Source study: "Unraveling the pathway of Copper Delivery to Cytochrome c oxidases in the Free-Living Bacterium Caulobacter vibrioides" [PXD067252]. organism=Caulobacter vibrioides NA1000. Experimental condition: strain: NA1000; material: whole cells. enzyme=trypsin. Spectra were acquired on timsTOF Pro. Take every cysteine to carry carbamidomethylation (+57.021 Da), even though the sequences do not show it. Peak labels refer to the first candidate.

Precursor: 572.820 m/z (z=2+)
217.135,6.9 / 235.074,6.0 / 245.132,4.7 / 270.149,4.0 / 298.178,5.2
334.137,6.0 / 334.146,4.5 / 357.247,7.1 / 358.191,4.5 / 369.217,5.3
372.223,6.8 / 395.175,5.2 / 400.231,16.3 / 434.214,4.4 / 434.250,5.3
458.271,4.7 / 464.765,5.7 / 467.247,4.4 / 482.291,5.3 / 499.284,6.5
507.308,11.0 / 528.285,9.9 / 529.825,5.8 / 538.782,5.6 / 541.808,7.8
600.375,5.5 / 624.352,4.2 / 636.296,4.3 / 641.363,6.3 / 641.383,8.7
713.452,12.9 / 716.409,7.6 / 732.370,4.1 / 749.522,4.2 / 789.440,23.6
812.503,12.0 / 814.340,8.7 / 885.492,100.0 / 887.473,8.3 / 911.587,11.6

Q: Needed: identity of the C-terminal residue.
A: Arginine, symbol R.

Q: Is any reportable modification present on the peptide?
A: No modifications to list.

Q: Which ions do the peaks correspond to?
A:
ion	m/z
y4	400.231
y5 +Q	528.285
y6 +L	641.383
y8 +PF	885.492
y9²⁺ +K	507.308
y6-NH3	624.352

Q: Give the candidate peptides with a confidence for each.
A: MKPFLQPGAR
Confidence in the match: 99%

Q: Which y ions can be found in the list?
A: y4, y5, y6, y8 and y9.